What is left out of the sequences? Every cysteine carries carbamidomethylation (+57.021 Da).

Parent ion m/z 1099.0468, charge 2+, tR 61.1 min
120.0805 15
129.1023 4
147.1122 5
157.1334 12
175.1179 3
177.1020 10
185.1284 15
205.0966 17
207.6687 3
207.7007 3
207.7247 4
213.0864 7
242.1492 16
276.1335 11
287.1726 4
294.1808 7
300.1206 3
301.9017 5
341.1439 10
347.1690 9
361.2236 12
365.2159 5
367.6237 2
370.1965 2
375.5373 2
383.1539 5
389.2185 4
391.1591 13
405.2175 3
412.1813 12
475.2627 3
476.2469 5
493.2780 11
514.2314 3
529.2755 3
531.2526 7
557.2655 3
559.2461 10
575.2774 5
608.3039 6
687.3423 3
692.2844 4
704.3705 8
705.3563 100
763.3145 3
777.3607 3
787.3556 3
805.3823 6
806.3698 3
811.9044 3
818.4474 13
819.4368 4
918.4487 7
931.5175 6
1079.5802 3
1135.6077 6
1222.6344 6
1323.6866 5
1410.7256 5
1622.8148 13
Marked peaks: 120.0805 -> imm. F, 129.1023 -> y1-H2O, 147.1122 -> y1, 157.1334 -> a2, 177.1020 -> internal-GF-CO, 185.1284 -> b2, 205.0966 -> internal-GF, 213.0864 -> internal-DP, 242.1492 -> b3, 276.1335 -> internal-GFA, 294.1808 -> y2, 300.1206 -> internal-PDS, 341.1439 -> internal-PN[Deamidated]Q, 347.1690 -> internal-QAF, 361.2236 -> a4, 365.2159 -> y3, 389.2185 -> b4, 391.1591 -> internal-GFAD, 412.1813 -> internal-PN[Deamidated]QA, 475.2627 -> y4-H2O, 476.2469 -> y4-NH3, 493.2780 -> y4, 557.2655 -> b6-H2O, 559.2461 -> internal-PN[Deamidated]QAF, 575.2774 -> b6, 608.3039 -> y5, 705.3563 -> y6, 787.3556 -> b8, 811.9044 -> y15++, 818.4474 -> y7, 931.5175 -> y8, 1135.6077 -> y10, 1222.6344 -> y11, 1323.6866 -> y12, 1410.7256 -> y13, 1622.8148 -> y15
Putative peptide: AIGFADPDSTSGFLIPN[Deamidated]QAFK
Estimated confidence: 0.99
Molecular formula: C101H149N23O32
Theoretical neutral mass: 2196.0739 Da
Precursor error: +2.3 ppm
Backbone bonds with an ion: 16 of 20
Residues whose order the peaks leave open: A1-I2, A5-D6, P7-D8, G12-F13

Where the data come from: For digestion, trypsin was used. Spectra were acquired by HCD fragmentation; the instrument was Q Exactive.